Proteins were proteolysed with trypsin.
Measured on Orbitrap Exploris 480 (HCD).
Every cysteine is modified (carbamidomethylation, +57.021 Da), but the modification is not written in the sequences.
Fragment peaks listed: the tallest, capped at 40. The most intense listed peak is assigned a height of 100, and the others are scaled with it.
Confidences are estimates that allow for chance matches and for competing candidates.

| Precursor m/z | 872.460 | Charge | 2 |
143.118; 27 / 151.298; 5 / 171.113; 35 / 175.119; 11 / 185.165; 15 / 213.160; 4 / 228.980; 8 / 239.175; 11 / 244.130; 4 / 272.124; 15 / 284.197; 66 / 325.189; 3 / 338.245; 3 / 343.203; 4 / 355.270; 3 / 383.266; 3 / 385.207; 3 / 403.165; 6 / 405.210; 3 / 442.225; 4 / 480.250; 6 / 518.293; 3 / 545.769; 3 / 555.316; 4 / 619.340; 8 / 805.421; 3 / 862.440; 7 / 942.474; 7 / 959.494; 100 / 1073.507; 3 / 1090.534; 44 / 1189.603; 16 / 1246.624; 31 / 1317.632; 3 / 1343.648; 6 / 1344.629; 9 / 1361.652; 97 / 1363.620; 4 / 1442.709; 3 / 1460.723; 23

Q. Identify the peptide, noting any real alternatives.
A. GILVN[Deamidated]GVMPGWTLTER
Confidence in the match: 99%

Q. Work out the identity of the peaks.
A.
- 143.118: a2
- 171.113: b2
- 175.119: y1
- 185.165: internal-LV-CO
- 213.160: internal-LV
- 272.124: internal-VN[Deamidated]G
- 284.197: b3
- 355.270: a4
- 383.266: b4
- 385.207: internal-LVN[Deamidated]G
- 403.165: internal-N[Deamidated]GVM
- 405.210: y3
- 480.250: y8++
- 518.293: y4
- 545.769: y9++
- 555.316: b6
- 619.340: y5
- 805.421: y6
- 862.440: y7
- 942.474: y8-NH3
- 959.494: y8
- 1073.507: y9-NH3
- 1090.534: y9
- 1189.603: y10
- 1246.624: y11
- 1343.648: y12-H2O
- 1344.629: y12-NH3
- 1361.652: y12
- 1442.709: y13-H2O
- 1460.723: y13